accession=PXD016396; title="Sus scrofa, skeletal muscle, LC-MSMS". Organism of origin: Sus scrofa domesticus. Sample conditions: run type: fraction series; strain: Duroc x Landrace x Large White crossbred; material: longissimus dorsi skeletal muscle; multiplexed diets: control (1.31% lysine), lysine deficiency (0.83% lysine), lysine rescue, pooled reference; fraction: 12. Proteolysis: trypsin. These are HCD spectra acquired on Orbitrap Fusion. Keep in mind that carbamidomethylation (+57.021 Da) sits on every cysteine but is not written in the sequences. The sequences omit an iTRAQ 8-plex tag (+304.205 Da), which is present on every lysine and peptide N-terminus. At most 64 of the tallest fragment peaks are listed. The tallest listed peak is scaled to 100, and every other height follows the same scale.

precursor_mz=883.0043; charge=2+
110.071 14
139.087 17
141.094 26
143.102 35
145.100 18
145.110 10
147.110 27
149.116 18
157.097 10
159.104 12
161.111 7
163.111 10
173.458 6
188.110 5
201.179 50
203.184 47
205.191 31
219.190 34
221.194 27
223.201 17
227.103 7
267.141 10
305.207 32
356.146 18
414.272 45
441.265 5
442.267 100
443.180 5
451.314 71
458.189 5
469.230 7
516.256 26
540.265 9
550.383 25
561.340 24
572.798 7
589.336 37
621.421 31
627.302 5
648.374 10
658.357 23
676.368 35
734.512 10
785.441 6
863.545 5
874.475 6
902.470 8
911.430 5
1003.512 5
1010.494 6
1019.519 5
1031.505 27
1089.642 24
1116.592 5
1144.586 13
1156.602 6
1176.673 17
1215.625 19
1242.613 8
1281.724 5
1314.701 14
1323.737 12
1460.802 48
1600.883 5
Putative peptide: HFSPEEIAVK, very strong
Formula: C67[13C]14H129N19[15N]2O22; Share of listed intensity explained: 53%; Bond coverage: 8 of 9; Neutral mass: 1763.994 Da; Order not shown by the fragments: P4-E5
Identified fragments: 110.07 -> imm(H), 227.10 -> int(PE), 356.15 -> int(PEE), 414.27 -> a1, 442.27 -> b1, 451.31 -> y1, 469.23 -> int(PEEI), 516.26 -> b6++, 540.27 -> int(PEEIA), 550.38 -> y2, 561.34 -> a2, 572.80 -> b7++, 589.34 -> b2, 621.42 -> y3, 648.37 -> a3, 658.36 -> b3-H2O, 676.37 -> b3, 863.55 -> y5, 902.47 -> b5, 1003.51 -> a6, 1031.51 -> b6, 1089.64 -> y7, 1116.59 -> a7, 1144.59 -> b7, 1176.67 -> y8, 1215.63 -> b8, 1314.70 -> b9, 1323.74 -> y9